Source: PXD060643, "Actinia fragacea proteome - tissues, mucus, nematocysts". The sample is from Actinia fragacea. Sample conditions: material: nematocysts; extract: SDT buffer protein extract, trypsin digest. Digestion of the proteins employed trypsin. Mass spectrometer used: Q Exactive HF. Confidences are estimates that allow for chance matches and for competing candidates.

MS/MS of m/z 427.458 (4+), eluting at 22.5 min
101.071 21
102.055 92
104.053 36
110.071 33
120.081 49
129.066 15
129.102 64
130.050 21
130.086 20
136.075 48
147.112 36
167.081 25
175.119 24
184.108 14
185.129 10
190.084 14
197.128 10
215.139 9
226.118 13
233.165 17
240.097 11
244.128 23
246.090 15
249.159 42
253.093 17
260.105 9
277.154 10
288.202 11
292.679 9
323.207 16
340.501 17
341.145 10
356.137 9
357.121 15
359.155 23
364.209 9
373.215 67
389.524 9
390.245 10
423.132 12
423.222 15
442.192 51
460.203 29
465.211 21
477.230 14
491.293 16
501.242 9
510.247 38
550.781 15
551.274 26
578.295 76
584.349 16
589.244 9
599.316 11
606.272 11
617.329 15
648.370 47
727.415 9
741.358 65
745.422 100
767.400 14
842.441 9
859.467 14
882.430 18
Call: KDDTEQMNPPKFEK, confident, 99%
PTMs: none
Chemical formula: C73H115N19O26S
Explained intensity: 52%
Backbone bonds with an ion: 9 of 13
Source protein: Myosin heavy chain, striated muscle-like isoform X1 (LOC116299520, A0A6P8IE54)
Location: 68-81
Precursor neutral mass: 1705.803 Da
Labelled peaks: 745.42 = y(6); 102.06 = immonium E; 373.22 = y(6)++; 129.10 = y(1)-H2O; 442.19 = b(4)-H2O; 120.08 = immonium F; 648.37 = y(5); 104.05 = immonium M; 147.11 = y(1); 460.20 = b(4); 551.27 = y(9)-NH3++; 359.16 = b(3); 244.13 = b(2); 101.07 = immonium Q; 130.09 = y(1)-NH3; 323.21 = PPK internal; 423.22 = y(3); 550.78 = y(9)-H2O++; 859.47 = y(7); 226.12 = b(2)-H2O; 599.32 = PPKFE internal; 341.15 = b(3)-H2O; 842.44 = y(7)-NH3; 364.21 = y(6)-H2O++; 589.24 = b(5); 727.42 = y(6)-H2O